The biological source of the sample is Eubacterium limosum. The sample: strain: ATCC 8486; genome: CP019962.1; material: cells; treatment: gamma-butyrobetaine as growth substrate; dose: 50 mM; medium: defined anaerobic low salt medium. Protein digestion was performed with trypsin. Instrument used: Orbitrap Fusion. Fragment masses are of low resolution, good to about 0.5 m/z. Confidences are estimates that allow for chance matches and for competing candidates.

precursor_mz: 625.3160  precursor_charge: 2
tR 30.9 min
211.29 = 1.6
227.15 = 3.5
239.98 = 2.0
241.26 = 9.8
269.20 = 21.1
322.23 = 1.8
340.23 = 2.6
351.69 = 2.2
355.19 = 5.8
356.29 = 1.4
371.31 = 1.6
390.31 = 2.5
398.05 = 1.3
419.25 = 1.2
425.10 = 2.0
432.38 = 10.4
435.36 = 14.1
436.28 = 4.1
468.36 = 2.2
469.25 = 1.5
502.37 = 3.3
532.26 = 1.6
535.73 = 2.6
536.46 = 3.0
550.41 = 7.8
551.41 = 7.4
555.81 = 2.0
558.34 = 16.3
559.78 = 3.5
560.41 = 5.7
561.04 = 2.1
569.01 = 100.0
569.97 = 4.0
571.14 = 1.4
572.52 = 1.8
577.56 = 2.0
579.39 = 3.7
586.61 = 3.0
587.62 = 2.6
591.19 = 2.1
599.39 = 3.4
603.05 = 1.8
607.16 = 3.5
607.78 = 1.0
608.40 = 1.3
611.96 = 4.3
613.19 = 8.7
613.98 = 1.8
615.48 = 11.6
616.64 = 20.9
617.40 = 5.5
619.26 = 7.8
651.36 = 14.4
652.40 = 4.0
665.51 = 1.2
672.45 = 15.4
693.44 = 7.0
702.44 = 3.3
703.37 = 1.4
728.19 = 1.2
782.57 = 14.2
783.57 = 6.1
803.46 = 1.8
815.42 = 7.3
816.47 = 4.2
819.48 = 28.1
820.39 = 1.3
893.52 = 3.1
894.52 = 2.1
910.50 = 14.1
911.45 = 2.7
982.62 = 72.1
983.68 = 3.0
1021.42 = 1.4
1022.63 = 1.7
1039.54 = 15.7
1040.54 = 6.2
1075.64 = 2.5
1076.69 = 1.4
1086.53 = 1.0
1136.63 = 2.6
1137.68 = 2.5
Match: LPEQMTDFIR (0.99)
Modifications: none
Chemical formula: C55H88N14O17S
Calculated monoisotopic mass: 1248.6173 Da
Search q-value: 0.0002
Observed mass: 1248.617 Da
Order not fixed by the main ion series: F8-I9
Peak identities: 340.23 (b3+), 435.36 (y3+), 436.28 (y3+ 13C), 468.36 (b4+), 550.41 (y4+), 569.01 (y9++), 599.39 (b5+), 616.64 (parent-H2O++), 651.36 (y5+), 652.40 (y5+ 13C), 672.45 (a6+), 782.57 (y6+), 783.57 (y6+ 13C), 815.42 (b7+), 816.47 (b7+ 13C), 893.52 (y7-NH3+), 894.52 (y7-NH3+ 13C), 910.50 (y7+), 911.45 (y7+ 13C), 1039.54 (y8+), 1040.54 (y8+ 13C), 1075.64 (b9+), 1076.69 (b9+ 13C), 1136.63 (y9+)